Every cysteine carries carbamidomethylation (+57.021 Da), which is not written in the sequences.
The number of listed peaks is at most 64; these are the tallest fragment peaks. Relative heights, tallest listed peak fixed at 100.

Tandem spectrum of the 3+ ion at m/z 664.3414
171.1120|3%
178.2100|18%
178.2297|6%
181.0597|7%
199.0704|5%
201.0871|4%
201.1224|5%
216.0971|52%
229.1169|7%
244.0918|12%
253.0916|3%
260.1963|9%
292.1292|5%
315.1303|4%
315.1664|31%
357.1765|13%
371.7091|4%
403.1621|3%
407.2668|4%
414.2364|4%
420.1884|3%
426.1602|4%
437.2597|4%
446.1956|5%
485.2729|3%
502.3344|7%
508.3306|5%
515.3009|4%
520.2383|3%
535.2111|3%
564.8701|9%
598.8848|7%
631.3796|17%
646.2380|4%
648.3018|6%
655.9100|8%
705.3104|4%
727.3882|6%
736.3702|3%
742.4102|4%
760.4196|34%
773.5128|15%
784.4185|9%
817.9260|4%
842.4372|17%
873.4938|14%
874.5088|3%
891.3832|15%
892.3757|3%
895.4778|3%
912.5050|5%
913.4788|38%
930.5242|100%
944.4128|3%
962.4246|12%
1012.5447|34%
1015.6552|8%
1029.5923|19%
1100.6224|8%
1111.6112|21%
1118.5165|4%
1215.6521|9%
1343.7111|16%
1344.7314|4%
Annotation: y(7) at 930.5242 | y(5) at 760.4196 | y(8) at 1029.5923 | y(4) at 631.3796 | y(12) at 1343.7111 | b(8) at 891.3832 | y(6) at 873.4938 | b(3) at 357.1765 | internal DQ at 244.0918 | b(9) at 962.4246 | y(10) at 1215.6521 | y(2) at 260.1963 | y(9) at 1100.6224 | b(2) at 229.1169 | y(3) at 502.3344 | b(5) at 648.3018 | y(13)-18^2 at 727.3882 | y(7)-18 at 912.5050 | internal QY at 292.1292 | a(2) at 201.1224 | b(6) at 705.3104 | y(5)-18^2 at 371.7091 | y(8)^2 at 515.3009 | internal GADA at 315.1303 | y(6)^2 at 437.2597 | b(11) at 1118.5165 | y(5)-18 at 742.4102 | y(14)^2 at 817.9260 | b(9)-18 at 944.4128 | internal DQYQ at 535.2111 | internal QYQ at 420.1884 | internal AV at 171.1120 | b(4) at 520.2383
Matches:
1. IDQYQGADAVGLEEK[GG]IK, 99%
Modified residues: a diglycine remnant of ubiquitin on K15
Elemental formula: C86H139N23O31
Mass error: +0.8 ppm
Explained intensity: 52%
Backbone bonds with an ion: 14 of 16
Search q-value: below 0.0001
Source protein: Thioredoxin-like protein 1 (TXNL1, O43396)
Location: 88-104
Observed mass: 1990.002 Da
Order not shown by the fragments: I1-D2, I16-K17
Looks chimeric with: SQVVAGTNYFIK (2+, m/z 663.86): b(2) at 216.0971 | b(3) at 315.1664 | y(3) at 407.2668 | b(4) at 414.2364 | b(5) at 485.2729 | y(7) at 842.4372 | y(8) at 913.4788 | y(9) at 1012.5447 | y(10) at 1111.6112

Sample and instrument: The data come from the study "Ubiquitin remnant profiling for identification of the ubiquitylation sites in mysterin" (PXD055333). Taxonomy: Homo sapiens. Recorded for this sample: strain: HEK293T; material: cells; genotype: mysterin RZ finger mutant (H4509A) overexpression; extract: K-ε-GG ubiquitin remnant peptide enrichment. Proteolytic enzyme: trypsin. The fragmentation method was HCD, and the measurements were made on Orbitrap Fusion Lumos.